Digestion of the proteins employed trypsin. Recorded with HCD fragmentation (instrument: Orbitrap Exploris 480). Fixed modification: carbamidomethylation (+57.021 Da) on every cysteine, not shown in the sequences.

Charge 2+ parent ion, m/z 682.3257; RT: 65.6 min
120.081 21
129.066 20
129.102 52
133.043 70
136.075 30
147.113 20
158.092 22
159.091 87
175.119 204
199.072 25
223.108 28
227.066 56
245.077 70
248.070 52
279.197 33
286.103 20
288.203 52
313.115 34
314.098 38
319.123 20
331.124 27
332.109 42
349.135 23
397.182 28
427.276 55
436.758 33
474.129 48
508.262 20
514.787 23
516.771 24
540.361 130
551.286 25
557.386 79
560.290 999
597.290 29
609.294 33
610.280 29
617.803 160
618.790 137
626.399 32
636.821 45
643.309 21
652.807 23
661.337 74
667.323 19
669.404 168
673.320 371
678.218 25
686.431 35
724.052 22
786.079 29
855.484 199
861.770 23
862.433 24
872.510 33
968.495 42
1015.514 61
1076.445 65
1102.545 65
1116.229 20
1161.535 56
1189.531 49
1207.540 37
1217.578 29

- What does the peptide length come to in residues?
  A total of 10 residues.

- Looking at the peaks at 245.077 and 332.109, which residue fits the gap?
  They sit 87.032 apart, and that matches serine (S) (residue mass 87.032).

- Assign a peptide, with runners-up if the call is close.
  * EDSCWELRLR | confident, 99%

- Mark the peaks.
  {"y8++": 560.290, "prec-H2O++": 673.320, "y1": 175.119, "y6-NH3": 855.484, "y5-NH3": 669.404, "y9++": 617.803, "y4-NH3": 540.361, "imm. W": 159.091, "y4": 557.386, "imm. C(cam)": 133.043, "b2": 245.077, "b8": 1076.445, "y8-NH3": 1102.545, "y7-NH3": 1015.514, "a9": 1161.535, "b2-H2O": 227.066, "y3-NH3": 427.276, "y2": 288.203, "int(SC)": 248.070, "b9": 1189.531, "b4-H2O": 474.129, "b3": 332.109, "b3-H2O": 314.098, "y5": 686.431, "y6": 872.510, "y9-NH3++": 609.294, "y6++": 436.758, "y9-NH3": 1217.578, "y8-H2O++": 551.286, "b5": 678.218, "y7++": 516.771, "y1-NH3": 158.092, "y7-NH3++": 508.262}

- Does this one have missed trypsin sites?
  1 missed: after R8.

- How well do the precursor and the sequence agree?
  Calc. m/z 682.3248, error +1.3 ppm.

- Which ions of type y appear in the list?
  y1, y2, y4, y5, y6, y7, y8 and y9.